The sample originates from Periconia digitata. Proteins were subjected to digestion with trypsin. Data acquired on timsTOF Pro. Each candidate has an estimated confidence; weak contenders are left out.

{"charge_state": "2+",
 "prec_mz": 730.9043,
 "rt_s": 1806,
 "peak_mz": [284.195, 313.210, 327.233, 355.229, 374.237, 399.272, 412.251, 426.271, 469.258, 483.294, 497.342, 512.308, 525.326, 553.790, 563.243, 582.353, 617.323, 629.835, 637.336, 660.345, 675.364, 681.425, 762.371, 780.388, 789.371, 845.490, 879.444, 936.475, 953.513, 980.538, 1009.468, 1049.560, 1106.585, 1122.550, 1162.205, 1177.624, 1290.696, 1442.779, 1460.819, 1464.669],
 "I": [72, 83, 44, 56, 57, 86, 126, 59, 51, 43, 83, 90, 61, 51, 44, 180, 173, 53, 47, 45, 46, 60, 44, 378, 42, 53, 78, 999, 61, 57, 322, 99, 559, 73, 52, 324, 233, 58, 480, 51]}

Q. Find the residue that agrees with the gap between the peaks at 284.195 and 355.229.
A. Delta = 71.034; match: alanine (A) (residue mass 71.037).

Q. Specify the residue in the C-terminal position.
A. K, lysine.

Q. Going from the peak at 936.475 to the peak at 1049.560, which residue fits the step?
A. They sit 113.085 apart, and that matches leucine or isoleucine (L/I) (residue mass 113.084).

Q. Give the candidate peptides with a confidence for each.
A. AVLAGLGVYQDGVAK, 0.99

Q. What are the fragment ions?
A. {"374.237": "y4", "617.323": "y6", "780.388": "y7", "879.444": "y8", "936.475": "y9", "1049.560": "y10", "1106.585": "y11", "553.790": "y11²⁺", "1177.624": "y12", "1290.696": "y13", "284.195": "b3", "355.229": "b4", "412.251": "b5", "525.326": "b6", "582.353": "b7", "681.425": "b8", "762.371": "y7-H2O", "637.336": "y13-NH3²⁺", "497.342": "a6"}

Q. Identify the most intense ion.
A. m/z 936.475 represents y9, namely the last 9 residues (GVYQDGVAK), charge 1+.

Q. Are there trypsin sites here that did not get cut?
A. Count: 0.

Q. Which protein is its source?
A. Chitin synthase (PDIGIT_LOCUS712, A0A9W4U3H8), residues 320 to 334.